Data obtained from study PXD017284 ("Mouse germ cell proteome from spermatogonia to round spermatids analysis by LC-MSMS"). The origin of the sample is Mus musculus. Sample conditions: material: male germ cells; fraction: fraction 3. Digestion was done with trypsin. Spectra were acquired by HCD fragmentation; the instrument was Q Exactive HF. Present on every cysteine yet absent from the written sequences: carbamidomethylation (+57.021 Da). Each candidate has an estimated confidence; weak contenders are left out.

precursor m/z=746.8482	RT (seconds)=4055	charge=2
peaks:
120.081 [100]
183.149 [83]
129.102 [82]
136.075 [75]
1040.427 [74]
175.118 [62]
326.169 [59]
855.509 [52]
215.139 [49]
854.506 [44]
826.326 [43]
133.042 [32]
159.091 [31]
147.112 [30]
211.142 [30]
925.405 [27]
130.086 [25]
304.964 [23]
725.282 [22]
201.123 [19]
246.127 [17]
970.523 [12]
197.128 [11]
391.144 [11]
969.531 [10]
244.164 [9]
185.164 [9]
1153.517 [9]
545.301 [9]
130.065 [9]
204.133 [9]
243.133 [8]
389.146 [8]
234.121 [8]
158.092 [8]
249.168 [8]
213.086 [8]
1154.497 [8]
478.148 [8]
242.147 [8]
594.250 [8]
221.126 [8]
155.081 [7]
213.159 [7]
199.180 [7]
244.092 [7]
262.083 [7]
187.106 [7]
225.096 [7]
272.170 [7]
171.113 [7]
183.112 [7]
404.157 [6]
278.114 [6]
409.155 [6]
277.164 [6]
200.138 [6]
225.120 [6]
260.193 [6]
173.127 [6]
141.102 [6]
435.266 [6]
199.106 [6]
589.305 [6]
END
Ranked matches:
- ELPIDVTMVCCR, almost certain
Modified residues: only the fixed ones
Elemental formula: C61H105N17O20S3
Bond coverage: 8 of 11
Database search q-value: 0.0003
From protein: Multiple PDZ domain protein (Mpdz, Q8VBX6)
Location: 614-625
Labelled peaks: Imm-C(cam) (133.04); y1-NH3 (158.09); y1 (175.12); a2 (215.14); b2-H2O (225.12); b2 (243.13); internal PID (326.17); internal MVC (391.14); b4-H2O (435.27); y3-NH3 (478.15); y4 (594.25); y5 (725.28); y6 (826.33); y7 (925.41); y8 (1040.43); y9 (1153.52)